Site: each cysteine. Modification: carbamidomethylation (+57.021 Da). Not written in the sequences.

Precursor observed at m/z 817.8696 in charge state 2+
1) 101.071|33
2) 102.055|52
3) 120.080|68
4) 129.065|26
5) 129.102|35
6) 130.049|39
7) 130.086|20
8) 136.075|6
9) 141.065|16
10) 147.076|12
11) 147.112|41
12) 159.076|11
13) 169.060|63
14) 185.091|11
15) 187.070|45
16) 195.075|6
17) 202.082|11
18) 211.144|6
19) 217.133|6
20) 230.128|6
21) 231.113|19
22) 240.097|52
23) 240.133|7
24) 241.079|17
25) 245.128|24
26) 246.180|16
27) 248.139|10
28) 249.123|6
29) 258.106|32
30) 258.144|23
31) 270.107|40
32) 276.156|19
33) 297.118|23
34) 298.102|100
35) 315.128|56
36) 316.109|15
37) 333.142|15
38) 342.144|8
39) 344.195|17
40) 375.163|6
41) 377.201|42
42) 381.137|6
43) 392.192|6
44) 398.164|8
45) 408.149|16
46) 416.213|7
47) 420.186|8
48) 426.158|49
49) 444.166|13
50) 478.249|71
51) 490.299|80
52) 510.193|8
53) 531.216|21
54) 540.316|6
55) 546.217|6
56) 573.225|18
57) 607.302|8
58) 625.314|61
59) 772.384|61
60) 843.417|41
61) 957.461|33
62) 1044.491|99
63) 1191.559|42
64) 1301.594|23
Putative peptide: none found

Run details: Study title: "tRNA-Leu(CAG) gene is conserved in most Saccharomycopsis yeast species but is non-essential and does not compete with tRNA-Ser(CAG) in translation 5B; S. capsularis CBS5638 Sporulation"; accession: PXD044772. The sample originates from Saccharomycopsis capsularis. Sample details: strain: CBS5638; material: cells; treatment: sporulation; time: 24 days; medium: YM agar. Digestion enzyme: trypsin. The measurements were made on Q Exactive. Charge deconvolution was applied to those fragments whose charge was readable.